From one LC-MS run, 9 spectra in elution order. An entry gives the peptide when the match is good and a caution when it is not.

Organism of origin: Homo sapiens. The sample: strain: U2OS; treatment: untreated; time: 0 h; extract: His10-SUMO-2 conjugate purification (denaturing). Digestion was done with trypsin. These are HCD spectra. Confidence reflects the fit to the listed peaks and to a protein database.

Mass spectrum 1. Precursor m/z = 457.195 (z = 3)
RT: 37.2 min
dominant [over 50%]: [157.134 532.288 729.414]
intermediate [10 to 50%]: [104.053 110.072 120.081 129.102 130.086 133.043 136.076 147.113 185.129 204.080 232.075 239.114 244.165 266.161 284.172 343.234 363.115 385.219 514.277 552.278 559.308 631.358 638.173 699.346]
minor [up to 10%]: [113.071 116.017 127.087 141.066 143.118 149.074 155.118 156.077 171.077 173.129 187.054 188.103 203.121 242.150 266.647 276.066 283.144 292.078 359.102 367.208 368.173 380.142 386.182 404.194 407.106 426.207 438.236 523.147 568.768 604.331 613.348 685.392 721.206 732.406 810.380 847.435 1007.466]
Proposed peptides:
1. C(cam)AMC(cam)DTVFTHK, probability 99%
Modifications: carbamidomethylation on C1 and carbamidomethylation on C4
Explained intensity: 55%
Bond coverage: 9 of 10
Source protein: Zinc finger protein 687 (ZNF687, Q8N1G0)
Location: 829-839
Residues the ladder does not order: C1-A2
Peak assignments: {"532.288": "y4", "120.081": "imm F", "284.172": "y2", "110.072": "imm H", "631.358": "y5", "204.080": "a2", "363.115": "b3", "232.075": "b2", "133.043": "a1", "129.102": "y1-H2O", "385.219": "y3", "147.113": "y1", "266.161": "y2-H2O", "104.053": "imm M", "239.114": "internal TH", "130.086": "y1-NH3", "638.173": "b5", "514.277": "y4-H2O", "386.182": "internal FTH", "721.206": "b6-H2O", "732.406": "y6", "847.435": "y7", "523.147": "b4", "407.106": "internal MC(cam)D", "276.066": "internal C(cam)D", "368.173": "internal FTH-H2O", "292.078": "internal MC(cam)", "1007.466": "y8", "266.647": "y4++", "613.348": "y5-H2O", "367.208": "y3-H2O"}

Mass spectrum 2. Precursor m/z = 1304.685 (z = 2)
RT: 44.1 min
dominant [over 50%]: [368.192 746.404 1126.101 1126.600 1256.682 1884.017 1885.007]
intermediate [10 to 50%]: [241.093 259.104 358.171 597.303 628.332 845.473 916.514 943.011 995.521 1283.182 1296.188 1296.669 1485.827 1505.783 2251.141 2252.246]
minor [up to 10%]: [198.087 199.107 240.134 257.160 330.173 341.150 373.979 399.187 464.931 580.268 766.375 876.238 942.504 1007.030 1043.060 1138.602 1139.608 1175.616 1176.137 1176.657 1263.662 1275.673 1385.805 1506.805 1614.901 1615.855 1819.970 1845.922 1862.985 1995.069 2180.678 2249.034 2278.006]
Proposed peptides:
1. (carb)-SQVPAAQPTAETKPATAAVPTSQSVK, probability 90%
Modifications: carbamylation on the N-terminus
Explained intensity: 72%
Bond coverage: 11 of 25
Source protein: Zinc fingers and homeoboxes protein 1 (ZHX1, Q9UKY1)
Location: 429-454
Residues the ladder does not order: S1-Q2, P4-A6, P8-A10, T12-K13, P14-A17, P20-Q23, S24-K26
Peak assignments: {"746.404": "y7", "1126.600": "y23++ isotope", "1885.007": "y19 isotope", "1256.682": "y13", "368.192": "internal PAAQ", "1884.017": "y19", "1126.101": "y23++", "241.093": "b2-H2O", "358.171": "b3", "1296.188": "prec-NH3++", "1485.827": "y15", "845.473": "y8", "259.104": "b2", "597.303": "b6", "628.332": "internal PTAETK", "916.514": "y9", "1845.922": "b19-NH3", "1138.602": "b23++", "1862.985": "b19", "942.504": "y19++", "1995.069": "y20-NH3", "1175.616": "y24++", "1614.901": "y16", "240.134": "internal PAA", "399.187": "internal PTAE", "580.268": "b6-NH3", "330.173": "a3", "341.150": "b3-NH3", "199.107": "internal PT"}

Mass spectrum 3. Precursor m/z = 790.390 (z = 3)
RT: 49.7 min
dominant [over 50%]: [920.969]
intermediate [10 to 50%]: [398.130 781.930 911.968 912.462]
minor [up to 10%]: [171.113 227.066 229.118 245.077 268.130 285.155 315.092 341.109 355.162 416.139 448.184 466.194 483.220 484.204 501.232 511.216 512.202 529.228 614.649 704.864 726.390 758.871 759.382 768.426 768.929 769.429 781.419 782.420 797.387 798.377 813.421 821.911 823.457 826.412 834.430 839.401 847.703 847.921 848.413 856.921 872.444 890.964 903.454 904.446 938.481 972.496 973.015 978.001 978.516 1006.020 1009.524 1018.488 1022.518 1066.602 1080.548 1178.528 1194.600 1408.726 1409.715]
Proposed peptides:
1. EDNGLPTSFTLNAADRPANHTK, probability 99%
Modifications: none
Explained intensity: 62%
Bond coverage: 12 of 21
Source protein: Zinc finger protein 827 (ZNF827, Q17R98)
Location: 528-549
Residues the ladder does not order: E1-D2, S8-F9, T10-L11, R16-K22
Peak assignments: {"920.969": "y17++", "912.462": "y17-NH3++", "398.130": "b4-H2O", "911.968": "y17-H2O++", "823.457": "y7", "501.232": "a5", "821.911": "y15++", "416.139": "b4", "341.109": "b3-H2O", "1194.600": "y11", "529.228": "b5", "872.444": "y16++", "938.481": "y8", "1006.020": "y19++", "1080.548": "y10", "813.421": "y15-NH3++", "285.155": "internal NGL", "704.864": "y13++", "1408.726": "y13", "1009.524": "y9", "227.066": "b2-H2O", "171.113": "internal GL", "511.216": "b5-H2O", "512.202": "b5-NH3", "245.077": "b2"}

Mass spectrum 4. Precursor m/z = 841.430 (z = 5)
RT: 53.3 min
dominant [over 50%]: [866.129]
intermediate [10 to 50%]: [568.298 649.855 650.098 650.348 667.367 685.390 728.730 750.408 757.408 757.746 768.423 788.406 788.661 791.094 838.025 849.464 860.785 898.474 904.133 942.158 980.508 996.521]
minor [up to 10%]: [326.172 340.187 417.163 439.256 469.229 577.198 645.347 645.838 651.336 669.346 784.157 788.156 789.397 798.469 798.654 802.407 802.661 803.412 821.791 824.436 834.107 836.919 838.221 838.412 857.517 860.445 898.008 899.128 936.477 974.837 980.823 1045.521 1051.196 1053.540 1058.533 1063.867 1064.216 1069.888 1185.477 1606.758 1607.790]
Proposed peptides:
1. VPEIEVTVEGPNNNNPQTSAVRTPTQTN(deam)GSNVPFKPRGR, probability 40%
2. VPEIEVTVEGPNNNNPQTSAVRTPTQTNGSN(deam)VPFKPRGR, probability 10%
3. VPEIEVTVEGPNNN(deam)NPQTSAVRTPTQTNGSNVPFKPRGR, probability 10%
4. VPEIEVTVEGPNN(deam)NNPQTSAVRTPTQTNGSNVPFKPRGR, probability 5%
Same sequence; the site is what is uncertain.
Peak assignments (best match): {"750.408": "b7-H2O", "757.746": "y21+++", "568.298": "b5", "996.521": "b9", "768.423": "b7", "667.367": "b6", "849.464": "b8-H2O", "728.730": "y20+++", "838.025": "prec-NH3^5", "980.508": "y27+++", "1053.540": "b10", "1069.888": "y30+++", "469.229": "internal PEIE", "838.221": "prec-NH3^5 isotope", "340.187": "internal PEI", "439.256": "b4", "326.172": "b3", "834.107": "y23+++", "669.346": "internal PEIEVT", "857.517": "y7", "1606.758": "b15"}

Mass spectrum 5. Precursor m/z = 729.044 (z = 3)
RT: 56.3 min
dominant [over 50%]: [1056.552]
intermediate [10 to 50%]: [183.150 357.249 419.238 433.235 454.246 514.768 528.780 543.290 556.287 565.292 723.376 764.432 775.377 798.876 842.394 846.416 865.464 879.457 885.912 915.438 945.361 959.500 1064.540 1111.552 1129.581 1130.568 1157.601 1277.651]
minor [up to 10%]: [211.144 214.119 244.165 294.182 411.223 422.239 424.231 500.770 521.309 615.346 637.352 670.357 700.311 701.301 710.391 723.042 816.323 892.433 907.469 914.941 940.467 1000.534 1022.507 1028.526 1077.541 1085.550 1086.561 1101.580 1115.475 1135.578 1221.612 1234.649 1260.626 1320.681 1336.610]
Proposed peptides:
1. (carb)-LNVRTTHYTPLAC(cam)GSNPLK, probability 90%
Modifications: carbamylation on the N-terminus and carbamidomethylation on C13
Explained intensity: 57%
Bond coverage: 8 of 18
Source protein: H/ACA ribonucleoprotein complex subunit DKC1 (DKC1, O60832)
Location: 62-80
Residues the ladder does not order: L1-H7, G14-N16, P17-K19
Peak assignments: {"1056.552": "y10", "865.464": "b7", "433.235": "b7++", "846.416": "y8", "565.292": "b9++", "1157.601": "y11", "1129.581": "b9", "528.780": "y10++", "775.377": "y7", "514.768": "b8++", "959.500": "y9", "915.438": "b16++ isotope", "723.376": "prec-NH3+++", "183.150": "internal PL-CO", "556.287": "b9-H2O++", "357.249": "y3", "615.346": "y6", "1028.526": "b8", "211.144": "internal PL", "723.042": "prec-H2O+++", "670.357": "b11++", "424.231": "b7-H2O++", "1000.534": "a8", "214.119": "internal NV", "1101.580": "a9", "914.941": "b16++", "710.391": "b6-H2O"}

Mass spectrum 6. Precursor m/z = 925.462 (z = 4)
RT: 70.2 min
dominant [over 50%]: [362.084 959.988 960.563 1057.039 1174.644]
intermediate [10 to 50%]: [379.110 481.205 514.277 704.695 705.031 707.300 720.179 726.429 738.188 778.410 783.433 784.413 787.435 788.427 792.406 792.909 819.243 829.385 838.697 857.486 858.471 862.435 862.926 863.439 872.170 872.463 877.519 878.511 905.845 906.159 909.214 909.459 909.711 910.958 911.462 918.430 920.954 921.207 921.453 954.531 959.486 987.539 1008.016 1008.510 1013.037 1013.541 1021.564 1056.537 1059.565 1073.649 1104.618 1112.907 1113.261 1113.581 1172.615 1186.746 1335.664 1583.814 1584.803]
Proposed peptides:
1. C(cam)AMC(cam)DTVFTHKPLLSSHFDQHLLPQRVSVFK, probability 90%
Modifications: carbamidomethylation on C1 and carbamidomethylation on C4
Explained intensity: 27%
Bond coverage: 11 of 30
Source protein: Zinc finger protein 687 (ZNF687, Q8N1G0)
Location: 829-859
Residues the ladder does not order: C1-M3, D5-T6, F8-K11, P12-L14, S15-H17, F18-D19, Q20-H21, P24-K31
Peak assignments: {"960.563": "y8", "1174.644": "y20++", "1073.649": "y9", "921.207": "prec-NH3++++", "1013.541": "y17++ isotope", "954.531": "y24+++", "783.433": "y20+++", "921.453": "prec-NH3++++ isotope", "1186.746": "y10", "1112.907": "y28+++", "514.277": "internal FTHK", "1013.037": "y17++", "920.954": "prec-H2O++++", "726.429": "y12++", "1059.565": "y27+++", "829.385": "b14-NH3++", "857.486": "y14++", "987.539": "y25+++"}

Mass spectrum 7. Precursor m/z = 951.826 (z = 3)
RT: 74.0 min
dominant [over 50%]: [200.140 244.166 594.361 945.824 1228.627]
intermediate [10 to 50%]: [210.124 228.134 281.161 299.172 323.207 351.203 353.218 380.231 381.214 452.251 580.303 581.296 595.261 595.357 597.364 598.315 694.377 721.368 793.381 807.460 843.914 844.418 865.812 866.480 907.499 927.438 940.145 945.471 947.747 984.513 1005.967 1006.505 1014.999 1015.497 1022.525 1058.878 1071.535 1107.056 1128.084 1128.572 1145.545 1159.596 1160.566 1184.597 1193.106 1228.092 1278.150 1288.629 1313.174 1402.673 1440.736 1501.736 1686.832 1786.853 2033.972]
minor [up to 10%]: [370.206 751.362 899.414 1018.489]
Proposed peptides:
1. QVAVAELLENVGQVNEHDGGAQPGPVPK via the M+1 peak, probability 90%
Modifications: none
Explained intensity: 64%
Bond coverage: 14 of 27
Source protein: Wolframin (WFS1, O76024)
Location: 194-221
Residues the ladder does not order: Q1-V2, V4-E6, E9-V11, G12-Q13, G19-Q22, P23-V26, P27-K28
Peak assignments: {"594.361": "y6", "244.166": "y2", "200.140": "a2", "945.824": "prec-NH3+++", "299.172": "b3", "1015.497": "y20++ isotope", "1402.673": "y14", "1071.535": "y21++", "228.134": "b2", "351.203": "internal PGPV", "1313.174": "y26++", "581.296": "b6-NH3", "907.499": "y10", "1022.525": "y11", "1686.832": "y17", "1128.084": "y22++", "844.418": "y17++ isotope", "281.161": "b3-H2O", "580.303": "y12++", "380.231": "b4-H2O", "1014.999": "y20++", "210.124": "b2-H2O", "452.251": "b5-NH3", "381.214": "b4-NH3", "694.377": "b7-NH3", "1288.629": "y13", "1159.596": "y12", "843.914": "y17++", "1501.736": "y15", "598.315": "b6", "945.471": "prec-H2O+++", "807.460": "b8-NH3", "751.362": "y15++"}

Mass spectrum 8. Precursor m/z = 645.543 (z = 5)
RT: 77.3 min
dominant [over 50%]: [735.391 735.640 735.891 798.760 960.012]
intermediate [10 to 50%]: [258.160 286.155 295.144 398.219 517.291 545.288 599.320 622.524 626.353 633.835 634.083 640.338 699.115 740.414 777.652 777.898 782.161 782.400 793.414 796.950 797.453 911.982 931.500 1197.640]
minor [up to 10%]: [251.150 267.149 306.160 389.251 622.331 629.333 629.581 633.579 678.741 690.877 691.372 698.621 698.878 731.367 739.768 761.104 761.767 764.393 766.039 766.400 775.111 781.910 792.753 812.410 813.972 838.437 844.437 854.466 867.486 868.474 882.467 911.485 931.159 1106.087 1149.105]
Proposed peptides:
1. VWFFLHPSYKPNDLVEVREPPFHLTR, probability 99%
Modifications: none
Explained intensity: 41%
Bond coverage: 14 of 25
Source protein: YEATS domain-containing protein 2 (YEATS2, Q9ULM3)
Location: 254-279
Residues the ladder does not order: V1-W2, F4-L5, S8-K10, V17-E19, P20-H23, L24-R26
Peak assignments: {"798.760": "y20+++", "960.012": "y16++", "258.160": "a2", "286.155": "b2", "626.353": "y10++", "740.414": "y12++", "545.288": "internal FFLH", "797.453": "y13++ isotope", "931.500": "y23+++ isotope", "1197.640": "y20++", "796.950": "y13++", "640.338": "y16+++", "911.982": "y15++ isotope", "398.219": "internal FLH", "844.437": "y21+++", "911.485": "y15++", "867.486": "y7", "854.466": "y14++", "766.400": "y19+++", "691.372": "y11++ isotope", "690.877": "y11++", "1149.105": "y19++", "931.159": "y23+++", "1106.087": "b18-NH3++", "389.251": "y3"}

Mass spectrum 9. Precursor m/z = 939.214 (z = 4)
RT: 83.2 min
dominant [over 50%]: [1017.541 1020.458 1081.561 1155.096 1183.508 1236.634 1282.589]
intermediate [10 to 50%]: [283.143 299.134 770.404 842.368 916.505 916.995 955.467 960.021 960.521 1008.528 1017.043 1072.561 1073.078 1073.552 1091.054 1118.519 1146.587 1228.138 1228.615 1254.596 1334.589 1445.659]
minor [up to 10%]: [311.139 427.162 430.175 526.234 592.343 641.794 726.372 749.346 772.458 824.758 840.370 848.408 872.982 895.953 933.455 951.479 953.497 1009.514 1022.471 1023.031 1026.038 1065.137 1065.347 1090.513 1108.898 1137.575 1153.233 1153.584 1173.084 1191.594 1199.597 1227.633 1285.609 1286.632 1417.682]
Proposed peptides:
1. (ac)-AANMYRVGDYVYFENSSSNPYLIRRIEELNK, probability 90%
Modifications: acetylation on the N-terminus
Explained intensity: 77%
Bond coverage: 14 of 30
Residues the ladder does not order: A1-N3, Y5-R6, G8-D9, S18-N19, P20-K31
Peak assignments: {"1282.589": "b11", "1020.458": "b9", "1183.508": "b10", "1236.634": "y20++", "1017.541": "y17++ isotope", "1081.561": "y18++", "1155.096": "y19++", "1017.043": "y17++", "1445.659": "b12", "960.521": "y16++ isotope", "960.021": "y16++", "1008.528": "y17-NH3++", "1228.138": "y20-NH3++", "1146.587": "y19-NH3++", "283.143": "internal YF-CO", "1072.561": "y18-H2O++", "916.505": "y15++", "1254.596": "a11", "299.134": "b3", "770.404": "y19+++", "1108.898": "y27+++", "311.139": "internal YF", "749.346": "b6", "641.794": "b11++", "824.758": "y20+++", "430.175": "b4", "848.408": "b7", "772.458": "y12++", "1227.633": "y20-H2O++", "872.982": "y14++"}